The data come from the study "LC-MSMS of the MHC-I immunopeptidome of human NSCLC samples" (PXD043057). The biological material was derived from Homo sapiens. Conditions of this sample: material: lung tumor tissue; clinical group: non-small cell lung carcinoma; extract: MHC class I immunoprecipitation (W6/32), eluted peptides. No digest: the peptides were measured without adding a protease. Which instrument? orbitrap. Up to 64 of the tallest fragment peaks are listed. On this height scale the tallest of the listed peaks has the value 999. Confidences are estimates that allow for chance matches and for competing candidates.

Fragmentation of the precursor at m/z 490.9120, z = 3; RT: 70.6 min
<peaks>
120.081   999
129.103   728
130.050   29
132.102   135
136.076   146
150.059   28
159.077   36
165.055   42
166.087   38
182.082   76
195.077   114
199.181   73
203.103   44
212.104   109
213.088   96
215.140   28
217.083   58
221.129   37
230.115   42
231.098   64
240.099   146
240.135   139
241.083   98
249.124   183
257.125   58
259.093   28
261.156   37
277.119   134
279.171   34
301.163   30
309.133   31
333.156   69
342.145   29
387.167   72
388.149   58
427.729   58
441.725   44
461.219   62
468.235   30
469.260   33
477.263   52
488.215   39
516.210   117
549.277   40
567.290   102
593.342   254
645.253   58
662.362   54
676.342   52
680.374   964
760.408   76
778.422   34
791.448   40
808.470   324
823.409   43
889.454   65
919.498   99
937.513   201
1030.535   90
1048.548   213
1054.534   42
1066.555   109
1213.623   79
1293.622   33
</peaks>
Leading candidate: QEFEEKSGRTFL
Assignment confidence: 0.99
Formula: C65H99N17O22
Monoisotopic mass: 1469.7151 Da
Explained intensity: 62%
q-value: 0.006
Taxon: Homo sapiens
Measured neutral mass: 1469.714 Da
Ions assigned:
| m/z | ion |
|---|---|
| 120.081 | imm F |
| 132.102 | y1 |
| 221.129 | int(TF-CO) |
| 230.115 | a2 |
| 231.098 | int(EE-CO) |
| 240.099 | b2-H2O |
| 241.083 | b2-NH3 |
| 249.124 | int(TF) |
| 259.093 | int(EE) |
| 277.119 | int(EF) |
| 279.171 | y2 |
| 301.163 | int(SGR) |
| 387.167 | b3-H2O |
| 388.149 | b3-NH3 |
| 469.260 | y8^2+ |
| 516.210 | b4-H2O |
| 593.342 | y5 |
| 645.253 | b5-H2O |
| 662.362 | y6-H2O |
| 680.374 | y6 |
| 791.448 | y7-NH3 |
| 808.470 | y7 |
| 919.498 | y8-H2O |
| 937.513 | y8 |
| 1048.548 | y9-H2O |
| 1066.555 | y9 |
| 1213.623 | y10 |